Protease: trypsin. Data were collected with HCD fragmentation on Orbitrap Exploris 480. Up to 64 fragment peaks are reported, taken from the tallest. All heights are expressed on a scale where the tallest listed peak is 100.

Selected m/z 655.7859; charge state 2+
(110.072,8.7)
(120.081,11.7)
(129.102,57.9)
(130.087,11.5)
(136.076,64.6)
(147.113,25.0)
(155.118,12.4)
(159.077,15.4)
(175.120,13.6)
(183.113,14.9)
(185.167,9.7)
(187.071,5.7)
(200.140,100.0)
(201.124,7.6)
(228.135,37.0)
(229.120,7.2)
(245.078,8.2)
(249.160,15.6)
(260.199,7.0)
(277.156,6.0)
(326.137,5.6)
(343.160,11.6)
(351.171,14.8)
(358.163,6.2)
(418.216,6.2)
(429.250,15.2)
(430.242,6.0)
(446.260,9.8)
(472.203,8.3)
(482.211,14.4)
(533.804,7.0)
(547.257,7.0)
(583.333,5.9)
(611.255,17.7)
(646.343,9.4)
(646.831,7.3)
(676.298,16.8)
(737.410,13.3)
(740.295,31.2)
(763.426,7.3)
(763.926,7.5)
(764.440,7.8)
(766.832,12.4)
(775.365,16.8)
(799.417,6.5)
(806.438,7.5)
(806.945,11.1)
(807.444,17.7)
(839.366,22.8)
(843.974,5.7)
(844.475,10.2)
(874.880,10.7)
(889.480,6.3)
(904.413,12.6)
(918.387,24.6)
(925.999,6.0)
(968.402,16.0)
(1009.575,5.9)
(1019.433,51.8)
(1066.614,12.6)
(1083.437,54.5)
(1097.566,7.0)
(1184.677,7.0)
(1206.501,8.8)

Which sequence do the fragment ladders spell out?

With a charge of 2+, the precursor at m/z 655.7859 amounts to 1309.557 Da as a neutral molecule.

From the C-terminus, the y series, with water plus one proton (19.018) as its origin:
y1 147.113: +128.095 = K
y3 351.171: +204.058 = possibly C + T, or G + M(+15.99) (order not shown)
y4 482.211: +131.040 = M
y5 611.255: +129.044 = E
y6 740.295: +129.040 = E
y7 839.366: +99.071 = V
y8 968.402: +129.036 = E
y9 1083.437: +115.035 = D
Delta mass, final y ion to intact peptide (MH+): 227.13 = possibly A + R, or L/I + N, or Q + V (order not shown)

b ladder as read from the N-terminus, with a proton (1.007) as the base:
b2 228.135: +227.128 = possibly A + R, or L/I + N, or Q + V (order not shown)
b3 343.160: +115.025 = D
b4 472.203: +129.043 = E

That gives [227.128 Da]DEVEEM[204.058 Da]K; these steps do not settle the rest.

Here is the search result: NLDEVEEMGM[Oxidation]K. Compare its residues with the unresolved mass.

227.128 Da is NL, whose residues add up to 227.127.
204.058 Da is GM[Oxidation], whose residues add up to 204.057.
The whole peptide comes to 1309.553 Da, against 1309.557 measured.

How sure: 95%
Peak identities: 129.102 = y1-H2O | 130.087 = y1-NH3 | 147.113 = y1 | 200.140 = a2 | 228.135 = b2 | 326.137 = b3-NH3 | 343.160 = b3 | 351.171 = y3 | 358.163 = int LDE | 418.216 = y4-CH4SO | 472.203 = b4 | 482.211 = y4 | 547.257 = y5-CH4SO | 611.255 = y5 | 676.298 = y6-CH4SO | 740.295 = y6 | 775.365 = y7-CH4SO | 839.366 = y7 | 904.413 = y8-CH4SO | 968.402 = y8 | 1019.433 = y9-CH4SO | 1083.437 = y9